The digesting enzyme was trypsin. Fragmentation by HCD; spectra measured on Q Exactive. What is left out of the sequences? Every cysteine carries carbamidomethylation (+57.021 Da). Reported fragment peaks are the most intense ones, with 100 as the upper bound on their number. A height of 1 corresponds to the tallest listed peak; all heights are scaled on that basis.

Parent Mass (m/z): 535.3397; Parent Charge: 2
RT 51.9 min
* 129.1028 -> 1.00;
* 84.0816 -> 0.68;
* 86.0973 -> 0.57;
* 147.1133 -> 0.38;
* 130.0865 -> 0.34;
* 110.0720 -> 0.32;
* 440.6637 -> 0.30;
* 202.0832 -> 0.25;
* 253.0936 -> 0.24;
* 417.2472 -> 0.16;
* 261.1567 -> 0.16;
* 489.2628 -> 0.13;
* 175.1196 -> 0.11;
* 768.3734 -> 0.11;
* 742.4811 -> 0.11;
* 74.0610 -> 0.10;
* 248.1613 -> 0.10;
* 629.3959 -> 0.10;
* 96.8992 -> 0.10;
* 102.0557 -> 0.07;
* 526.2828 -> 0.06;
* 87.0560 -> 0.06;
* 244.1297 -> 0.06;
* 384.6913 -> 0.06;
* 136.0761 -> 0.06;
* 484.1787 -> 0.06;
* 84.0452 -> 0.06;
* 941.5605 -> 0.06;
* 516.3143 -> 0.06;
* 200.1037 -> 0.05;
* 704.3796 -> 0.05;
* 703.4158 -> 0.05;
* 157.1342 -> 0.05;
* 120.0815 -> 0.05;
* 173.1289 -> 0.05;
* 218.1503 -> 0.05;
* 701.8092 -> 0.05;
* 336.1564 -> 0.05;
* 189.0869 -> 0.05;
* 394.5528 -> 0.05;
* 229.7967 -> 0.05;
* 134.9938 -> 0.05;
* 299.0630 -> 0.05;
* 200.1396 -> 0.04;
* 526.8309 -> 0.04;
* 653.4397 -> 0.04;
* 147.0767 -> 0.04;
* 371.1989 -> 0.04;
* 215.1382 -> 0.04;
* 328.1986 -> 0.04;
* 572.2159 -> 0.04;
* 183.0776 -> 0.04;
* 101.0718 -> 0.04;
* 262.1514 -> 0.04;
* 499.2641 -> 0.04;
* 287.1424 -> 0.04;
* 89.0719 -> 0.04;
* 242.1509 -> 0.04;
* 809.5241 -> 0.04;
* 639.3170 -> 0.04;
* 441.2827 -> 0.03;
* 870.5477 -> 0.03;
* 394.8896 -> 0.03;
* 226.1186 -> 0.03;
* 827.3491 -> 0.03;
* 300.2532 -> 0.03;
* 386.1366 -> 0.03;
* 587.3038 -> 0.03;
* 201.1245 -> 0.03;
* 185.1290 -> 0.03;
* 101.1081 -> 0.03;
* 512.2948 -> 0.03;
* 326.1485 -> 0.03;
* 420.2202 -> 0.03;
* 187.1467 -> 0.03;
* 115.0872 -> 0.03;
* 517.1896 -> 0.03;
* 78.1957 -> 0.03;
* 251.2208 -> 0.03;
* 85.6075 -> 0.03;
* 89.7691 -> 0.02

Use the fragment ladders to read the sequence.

A precursor at m/z 535.3397 with charge 2+ means a neutral mass of 1068.665 Da.

y ions in order from the C-terminus, measured from water plus a proton (19.018):
y1 147.1133: +128.0955 = K
y2 261.1567: +114.0434 = N
y? 417.2472: +156.0905 = possibly R, or G + V
y? 516.3143: +99.0671 = V
y? 629.3959: +113.0816 = L/I
y? 742.4811: +113.0852 = L/I
y? 870.5477: +128.0666 = Q
Delta (MH+ - last y): 199.12 = possibly A + K

Stepping through the b ions from the N-terminus, beginning from a proton (1.007):
b2 200.1396: +199.1323 = possibly A + K
b3 328.1986: +128.0590 = Q
b4 441.2827: +113.0841 = L/I
b6 653.4397: +212.1570 = possibly L/I + V
b? 809.5241: +156.0844 = possibly R, or G + V
From the last b ion up to MH+ less water: 242.14 = possibly E + L/I, or K + N

These steps get as far as (199.1323 Da)QLLV(156.0844 Da)NK, leaving the gaps open. Read L as L or I.

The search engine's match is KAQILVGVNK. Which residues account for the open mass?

199.1323: KA, 199.132 by calculation
156.0844: GV, 156.090 by calculation
Whole peptide: calculated 1068.666 Da, measured 1068.665.

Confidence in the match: 99%
Annotation: imm(Q-NH3) = 84.0452, imm(K-NH3) = 84.0816, imm(L/I) = 86.0973, imm(N) = 87.0560, imm(Q) = 101.0718, a1 = 101.1081, y1-H2O = 129.1028, y1-NH3 = 130.0865, y1 = 147.1133, b2 = 200.1396, y2-NH3 = 244.1297, y2 = 261.1567, b3 = 328.1986, y4 = 417.2472, b4 = 441.2827, y5 = 516.3143, precursor-NH3^2 = 526.8309, y6 = 629.3959, b6 = 653.4397, y7 = 742.4811, b8 = 809.5241, y8 = 870.5477